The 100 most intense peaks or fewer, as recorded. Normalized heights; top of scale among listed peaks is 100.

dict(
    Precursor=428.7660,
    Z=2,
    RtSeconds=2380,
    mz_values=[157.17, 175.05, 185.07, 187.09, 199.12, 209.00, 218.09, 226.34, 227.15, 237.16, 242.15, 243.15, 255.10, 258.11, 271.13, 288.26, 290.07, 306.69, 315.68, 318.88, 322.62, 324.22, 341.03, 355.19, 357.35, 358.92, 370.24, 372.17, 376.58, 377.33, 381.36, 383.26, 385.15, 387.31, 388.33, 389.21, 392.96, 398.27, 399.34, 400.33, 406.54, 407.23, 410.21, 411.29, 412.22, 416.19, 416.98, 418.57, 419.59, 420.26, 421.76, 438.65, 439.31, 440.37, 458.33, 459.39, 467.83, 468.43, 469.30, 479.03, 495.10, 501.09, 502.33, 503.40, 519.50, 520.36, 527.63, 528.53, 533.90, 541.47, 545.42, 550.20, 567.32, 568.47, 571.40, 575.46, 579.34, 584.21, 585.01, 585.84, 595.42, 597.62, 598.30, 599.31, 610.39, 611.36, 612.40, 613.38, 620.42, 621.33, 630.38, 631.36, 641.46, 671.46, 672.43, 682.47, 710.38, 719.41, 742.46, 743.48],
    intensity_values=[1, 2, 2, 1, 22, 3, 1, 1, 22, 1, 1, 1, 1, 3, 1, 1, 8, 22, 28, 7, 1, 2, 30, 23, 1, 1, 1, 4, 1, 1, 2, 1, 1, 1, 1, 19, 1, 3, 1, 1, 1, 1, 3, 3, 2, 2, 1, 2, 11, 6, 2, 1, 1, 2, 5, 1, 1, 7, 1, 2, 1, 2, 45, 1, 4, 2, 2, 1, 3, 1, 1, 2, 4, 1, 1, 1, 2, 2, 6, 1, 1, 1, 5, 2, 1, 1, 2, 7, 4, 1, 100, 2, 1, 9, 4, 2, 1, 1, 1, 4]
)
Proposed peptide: LLQIVDR (confidence 99%)
PTMs: none | Mass error: -0.4 ppm | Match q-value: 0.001 | Measured neutral mass: 855.517 Da
Assigned peaks: 175.05 [y1], 199.12 [a2], 227.15 [b2], 290.07 [y2], 306.69 [y5-H2O++], 315.68 [y5++], 355.19 [b3], 389.21 [y3], 419.59 [p-H2O++], 468.43 [b4], 469.30 [b4 isotope], 502.33 [y4], 503.40 [y4 isotope], 567.32 [b5], 568.47 [b5 isotope], 613.38 [y5-NH3], 630.38 [y5], 631.36 [y5 isotope], 743.48 [y6]

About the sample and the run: Recorded for this sample: medium: YCFA medium. The digest was prepared with trypsin. Fragmentation was done with CID. Fragment tolerance: 0.5 m/z.